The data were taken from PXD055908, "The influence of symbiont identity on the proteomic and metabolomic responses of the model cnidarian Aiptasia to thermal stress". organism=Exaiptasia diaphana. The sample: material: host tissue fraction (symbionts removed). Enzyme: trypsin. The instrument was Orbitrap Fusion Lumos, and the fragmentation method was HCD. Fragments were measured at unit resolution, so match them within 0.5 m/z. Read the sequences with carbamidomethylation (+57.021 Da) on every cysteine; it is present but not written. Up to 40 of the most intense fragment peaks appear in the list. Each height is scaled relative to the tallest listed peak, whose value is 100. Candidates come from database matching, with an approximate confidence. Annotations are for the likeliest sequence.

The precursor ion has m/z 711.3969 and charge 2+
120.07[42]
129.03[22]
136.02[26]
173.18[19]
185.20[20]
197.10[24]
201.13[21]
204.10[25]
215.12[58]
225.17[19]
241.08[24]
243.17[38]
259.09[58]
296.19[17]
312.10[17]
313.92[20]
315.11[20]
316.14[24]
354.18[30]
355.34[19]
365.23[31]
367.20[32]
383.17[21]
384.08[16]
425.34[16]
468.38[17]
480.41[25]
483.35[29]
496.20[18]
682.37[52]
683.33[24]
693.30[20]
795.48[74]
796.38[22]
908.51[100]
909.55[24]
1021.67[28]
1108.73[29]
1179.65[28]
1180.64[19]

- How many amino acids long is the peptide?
  The peptide has 13 residues.

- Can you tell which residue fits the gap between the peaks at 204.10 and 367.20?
  The gap amounts to 163.10; the matching residue is tyrosine (Y) at residue mass 163.06.

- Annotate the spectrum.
  129.03 y1-H2O; 136.02 Imm-Y; 204.10 y2; 215.12 a2; 225.17 b2-H2O; 243.17 b2; 296.19 b3-H2O; 367.20 y3; 383.17 b4-H2O; 480.41 y4; 496.20 b5-H2O; 682.37 y6; 683.33 y6 M+1; 795.48 y7; 796.38 y7 M+1; 908.51 y8; 909.55 y8 M+1; 1021.67 y9; 1108.73 y10; 1179.65 y11; 1180.64 y11 M+1

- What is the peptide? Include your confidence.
  1. ELASILISDLYGK - 0.99

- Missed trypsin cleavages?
  No missed sites.

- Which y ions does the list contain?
  y2, y3, y4, y6, y7, y8, y9, y10 and y11.